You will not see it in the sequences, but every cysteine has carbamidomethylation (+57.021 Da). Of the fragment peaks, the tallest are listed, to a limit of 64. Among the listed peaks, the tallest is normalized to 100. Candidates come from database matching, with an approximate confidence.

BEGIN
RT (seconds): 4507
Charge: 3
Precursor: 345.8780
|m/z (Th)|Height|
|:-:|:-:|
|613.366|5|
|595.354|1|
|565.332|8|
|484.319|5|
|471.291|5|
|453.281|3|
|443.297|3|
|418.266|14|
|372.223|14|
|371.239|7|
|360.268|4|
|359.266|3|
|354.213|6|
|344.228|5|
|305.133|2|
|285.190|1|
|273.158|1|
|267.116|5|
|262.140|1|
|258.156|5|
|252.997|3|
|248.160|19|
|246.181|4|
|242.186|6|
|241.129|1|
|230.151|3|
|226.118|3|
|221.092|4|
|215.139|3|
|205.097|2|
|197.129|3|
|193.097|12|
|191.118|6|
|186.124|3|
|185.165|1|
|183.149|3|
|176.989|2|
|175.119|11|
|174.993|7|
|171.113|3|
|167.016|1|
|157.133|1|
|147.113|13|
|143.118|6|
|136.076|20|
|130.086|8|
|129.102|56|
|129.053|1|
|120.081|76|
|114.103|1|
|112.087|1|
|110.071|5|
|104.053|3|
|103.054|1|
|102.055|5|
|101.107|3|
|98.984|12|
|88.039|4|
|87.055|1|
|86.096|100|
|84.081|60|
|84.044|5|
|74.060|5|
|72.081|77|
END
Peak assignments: 147.113 y1+ | 74.060 y1++ | 248.160 y2+ | 418.266 y4+ | 565.332 y5+ | 186.124 b2+ | 273.158 b3+ | 372.223 b4+ | 471.291 b5+ | 129.102 y1-H2O+ | 130.086 y1-NH3+ | 230.151 y2-H2O+ | 354.213 b4-H2O+ | 453.281 b5-H2O+ | 101.107 a1+ | 344.228 a4+ | 443.297 a5+ | 143.118 internal GI-CO | 171.113 internal GI | 197.129 internal IT-H2O | 205.097 internal FG | 215.139 internal IT | 72.081 imm(V) | 84.081 imm(K-NH3) | 86.096 imm(L/I) | 120.081 imm(F)
Assignment: KGSVVFGITK
Confidence: firm, 99%
Also possible: none
Modifications: none; Molecular formula: C48H82N12O13; Calculated monoisotopic mass: 1034.6124 Da; Cleavages seen: 7 of 9; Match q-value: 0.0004

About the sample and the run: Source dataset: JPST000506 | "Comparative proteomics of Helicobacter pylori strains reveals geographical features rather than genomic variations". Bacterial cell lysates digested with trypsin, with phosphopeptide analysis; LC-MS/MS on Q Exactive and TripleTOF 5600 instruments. Experimental condition: organism: Helicobacter pylori. The protease used was trypsin.